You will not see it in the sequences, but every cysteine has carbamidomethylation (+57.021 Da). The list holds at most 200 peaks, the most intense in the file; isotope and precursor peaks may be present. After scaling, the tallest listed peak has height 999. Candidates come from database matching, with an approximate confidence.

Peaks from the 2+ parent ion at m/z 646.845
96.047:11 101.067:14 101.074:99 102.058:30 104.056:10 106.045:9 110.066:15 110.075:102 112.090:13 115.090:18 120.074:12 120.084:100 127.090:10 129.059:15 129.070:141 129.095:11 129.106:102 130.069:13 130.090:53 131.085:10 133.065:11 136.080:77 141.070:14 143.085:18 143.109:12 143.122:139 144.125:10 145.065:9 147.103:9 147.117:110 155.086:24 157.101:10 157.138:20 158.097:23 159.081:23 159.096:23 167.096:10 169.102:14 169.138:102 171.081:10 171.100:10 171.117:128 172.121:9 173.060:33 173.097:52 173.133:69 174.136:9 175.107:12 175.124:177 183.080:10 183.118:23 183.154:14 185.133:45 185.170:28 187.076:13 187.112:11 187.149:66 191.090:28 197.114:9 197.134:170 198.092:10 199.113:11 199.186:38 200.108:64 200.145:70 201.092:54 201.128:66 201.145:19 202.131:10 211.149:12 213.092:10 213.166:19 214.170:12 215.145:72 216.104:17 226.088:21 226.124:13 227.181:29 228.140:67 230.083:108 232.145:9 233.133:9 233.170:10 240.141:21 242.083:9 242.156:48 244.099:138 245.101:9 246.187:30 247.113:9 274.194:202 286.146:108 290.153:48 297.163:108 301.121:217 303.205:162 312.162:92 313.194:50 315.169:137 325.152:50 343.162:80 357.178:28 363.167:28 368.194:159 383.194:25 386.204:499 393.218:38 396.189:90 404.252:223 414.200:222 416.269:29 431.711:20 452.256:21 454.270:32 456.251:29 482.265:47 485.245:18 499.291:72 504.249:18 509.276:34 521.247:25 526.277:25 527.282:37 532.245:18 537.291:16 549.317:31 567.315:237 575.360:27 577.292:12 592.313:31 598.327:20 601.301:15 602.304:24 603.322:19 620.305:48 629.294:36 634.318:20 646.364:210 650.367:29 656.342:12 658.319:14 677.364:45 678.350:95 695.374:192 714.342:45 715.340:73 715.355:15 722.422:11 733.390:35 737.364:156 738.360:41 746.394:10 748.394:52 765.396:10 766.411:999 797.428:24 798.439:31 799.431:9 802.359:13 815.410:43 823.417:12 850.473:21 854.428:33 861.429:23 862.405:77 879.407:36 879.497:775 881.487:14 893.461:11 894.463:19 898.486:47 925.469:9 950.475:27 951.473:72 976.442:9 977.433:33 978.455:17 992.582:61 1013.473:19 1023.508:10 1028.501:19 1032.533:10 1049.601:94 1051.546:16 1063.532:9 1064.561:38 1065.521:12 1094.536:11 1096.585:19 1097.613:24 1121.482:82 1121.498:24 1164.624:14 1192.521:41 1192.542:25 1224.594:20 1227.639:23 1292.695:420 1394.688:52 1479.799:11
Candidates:
#1 AGDGLIAQYTGVK, almost certain
Modified residues: none
Molecular formula: C57H93N15O19
Monoisotopic mass: 1291.6772 Da
Intensity explained: 39%
Backbone bonds with an ion: 9 of 12
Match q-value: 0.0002
Protein match: peptidylprolyl isomerase (fkbP1, A0ABY3Z9R2)
Residues: 241-253
Measured neutral mass: 1291.675 Da
Peaks accounted for: 303.205 y3, 343.162 GDGL internal, 363.167 AQY internal, 386.204 a5, 396.189 b5-H2O, 404.252 y4, 414.200 b5, 499.291 a6, 509.276 b6-H2O, 527.282 b6, 567.315 y5, 598.327 b7, 677.364 y6-H2O, 678.350 y6-NH3, 695.374 y6, 766.411 y7, 879.497 y8, 992.582 y9, 1049.601 y10, 1164.624 y11, 1292.695 precursor

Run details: Derived from Streptomyces rimosus subsp. rimosus. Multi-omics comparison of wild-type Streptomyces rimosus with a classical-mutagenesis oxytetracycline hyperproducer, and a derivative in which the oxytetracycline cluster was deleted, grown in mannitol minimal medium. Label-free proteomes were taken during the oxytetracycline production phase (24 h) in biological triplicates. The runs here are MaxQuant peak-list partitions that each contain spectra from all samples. The sample: material: cells. Digested with trypsin. Acquisition was done on Q Exactive HF. Charge deconvolution was applied to those fragments whose charge was readable.